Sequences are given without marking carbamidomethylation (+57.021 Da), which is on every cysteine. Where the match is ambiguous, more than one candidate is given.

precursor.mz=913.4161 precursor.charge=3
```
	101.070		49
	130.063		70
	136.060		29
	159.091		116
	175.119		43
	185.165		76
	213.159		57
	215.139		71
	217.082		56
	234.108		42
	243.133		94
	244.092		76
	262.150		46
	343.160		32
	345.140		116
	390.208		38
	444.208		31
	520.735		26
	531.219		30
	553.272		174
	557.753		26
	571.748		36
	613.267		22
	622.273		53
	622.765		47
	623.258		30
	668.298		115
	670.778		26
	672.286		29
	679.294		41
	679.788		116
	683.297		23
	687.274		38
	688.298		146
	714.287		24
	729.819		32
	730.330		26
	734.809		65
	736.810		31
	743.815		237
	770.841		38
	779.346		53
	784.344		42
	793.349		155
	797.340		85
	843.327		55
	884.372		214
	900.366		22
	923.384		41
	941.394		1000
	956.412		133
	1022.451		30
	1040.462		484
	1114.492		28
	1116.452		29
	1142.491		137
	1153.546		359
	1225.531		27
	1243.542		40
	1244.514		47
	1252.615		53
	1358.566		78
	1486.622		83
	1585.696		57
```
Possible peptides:
* LESDTHCLWTDQVLVGSEDYQSR (prob. 99%)
Formula: C116H176N32O43S
Precursor mass error: -0.9 ppm
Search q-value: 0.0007
Neutral mass: 2737.226 Da
Stretches of unproven order: L1-E2, S3-H6
Ions assigned:
m/z 101.070: imm Q
m/z 159.091: imm W
m/z 175.119: y1
m/z 185.165: int. VL-28
m/z 213.159: int. VL
m/z 215.139: a2
m/z 217.082: int. ES
m/z 243.133: b2
m/z 244.092: int. DQ
m/z 262.150: y2
m/z 343.160: int. DQV
m/z 345.140: int. TDQ
m/z 390.208: y3
m/z 444.208: int. TDQV
m/z 520.735: y9^2
m/z 531.219: int. WTDQ
m/z 553.272: y4
m/z 571.748: b9^2
m/z 613.267: b10-18^2
m/z 622.273: b10^2
m/z 668.298: y5
m/z 670.778: b11-18^2
m/z 679.788: b11^2
m/z 683.297: b6
m/z 734.809: b12-18^2
m/z 743.815: b12^2
m/z 784.344: b13-18^2
m/z 793.349: b13^2
m/z 797.340: y6
m/z 843.327: b7
m/z 884.372: y7
m/z 923.384: y8-18
m/z 941.394: y8
m/z 956.412: b8
m/z 1022.451: y9-18
m/z 1040.462: y9
m/z 1114.492: a9
m/z 1142.491: b9
m/z 1153.546: y10
m/z 1225.531: b10-18
m/z 1243.542: b10
m/z 1252.615: y11
m/z 1358.566: b11
m/z 1486.622: b12
m/z 1585.696: b13

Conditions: The proteins were cleaved with trypsin. Instrument: Q Exactive.